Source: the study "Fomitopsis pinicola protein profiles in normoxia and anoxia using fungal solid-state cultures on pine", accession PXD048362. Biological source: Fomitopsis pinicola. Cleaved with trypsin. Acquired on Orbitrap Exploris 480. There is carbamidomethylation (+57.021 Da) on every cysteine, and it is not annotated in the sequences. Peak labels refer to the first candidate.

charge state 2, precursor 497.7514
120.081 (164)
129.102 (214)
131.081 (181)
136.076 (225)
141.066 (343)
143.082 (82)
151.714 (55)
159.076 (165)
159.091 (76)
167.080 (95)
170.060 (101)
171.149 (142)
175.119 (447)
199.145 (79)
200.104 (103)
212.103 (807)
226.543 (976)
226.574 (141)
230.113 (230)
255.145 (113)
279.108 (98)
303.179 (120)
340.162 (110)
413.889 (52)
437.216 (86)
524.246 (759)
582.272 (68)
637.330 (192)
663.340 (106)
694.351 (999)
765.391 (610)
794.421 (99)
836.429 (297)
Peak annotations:
  175.119 y1
  437.216 y3
  524.246 y4
  637.330 y5
  694.351 y6
  765.391 y7
  836.429 y8
  159.076 b2
  230.113 b3
  141.066 b2-H2O
  212.103 b3-H2O
  340.162 b5-H2O
  131.081 a2
  143.082 AA internal
  200.104 AAG internal
  120.081 Imm-F
Top candidate: GTAAGISFDR, probability 99%
Bond coverage: 7 of 9
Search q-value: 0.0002
Source protein: Argonaute-like protein (FOMPIDRAFT_1023402, S8ECS4)
Residues: 335-344
Stretches of unproven order: G1-T2, F8-D9